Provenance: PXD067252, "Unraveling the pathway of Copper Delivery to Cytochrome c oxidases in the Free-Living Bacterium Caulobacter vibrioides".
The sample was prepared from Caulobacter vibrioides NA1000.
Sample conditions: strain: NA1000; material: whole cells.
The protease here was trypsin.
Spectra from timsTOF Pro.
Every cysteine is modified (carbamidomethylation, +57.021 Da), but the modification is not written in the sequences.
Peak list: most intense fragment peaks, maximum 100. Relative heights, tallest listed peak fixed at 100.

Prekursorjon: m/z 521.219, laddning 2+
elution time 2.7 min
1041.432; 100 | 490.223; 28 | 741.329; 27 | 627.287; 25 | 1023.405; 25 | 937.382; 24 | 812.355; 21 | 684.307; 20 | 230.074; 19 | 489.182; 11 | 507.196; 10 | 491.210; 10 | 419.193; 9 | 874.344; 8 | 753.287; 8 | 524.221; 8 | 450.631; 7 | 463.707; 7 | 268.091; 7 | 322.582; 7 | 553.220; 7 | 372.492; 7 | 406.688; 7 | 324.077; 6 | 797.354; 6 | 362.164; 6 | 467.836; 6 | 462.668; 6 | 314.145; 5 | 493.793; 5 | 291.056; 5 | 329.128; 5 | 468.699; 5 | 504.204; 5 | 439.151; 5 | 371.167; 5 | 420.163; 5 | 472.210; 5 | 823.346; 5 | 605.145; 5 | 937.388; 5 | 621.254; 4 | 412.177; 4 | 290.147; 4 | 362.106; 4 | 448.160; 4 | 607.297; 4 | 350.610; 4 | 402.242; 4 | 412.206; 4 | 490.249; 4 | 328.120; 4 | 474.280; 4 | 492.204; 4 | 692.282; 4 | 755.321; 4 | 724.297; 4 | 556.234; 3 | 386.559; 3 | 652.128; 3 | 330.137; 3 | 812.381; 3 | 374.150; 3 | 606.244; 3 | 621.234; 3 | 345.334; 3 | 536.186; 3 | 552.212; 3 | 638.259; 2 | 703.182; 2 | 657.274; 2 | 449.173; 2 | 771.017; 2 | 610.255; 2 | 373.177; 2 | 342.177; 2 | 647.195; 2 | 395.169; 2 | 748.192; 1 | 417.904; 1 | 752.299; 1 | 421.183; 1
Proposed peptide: DNAGGHAEDR (99%)
Modifications: none
Molecular formula: C39H60N16O18
Calculated mass: 1040.4271 Da
Share of listed intensity explained: 50%
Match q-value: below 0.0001
Species: Caulobacter vibrioides
Stretches of unproven order: D9-R10
Matched peaks:
1041.432: prec
490.223: y(4)
741.329: y(7)
627.287: y(5)
812.355: y(8)
684.307: y(6)
230.074: b(2)
419.193: y(3)
524.221: a(6)
463.707: y(9)^2
406.688: y(8)^2
362.164: y(7)-H2O^2
314.145: y(5)^2
371.167: y(7)^2
472.210: y(4)-H2O
290.147: y(2)
724.297: y(7)-NH3
552.212: b(6)
610.255: y(5)-NH3
395.169: internal-GHAE
752.299: b(8)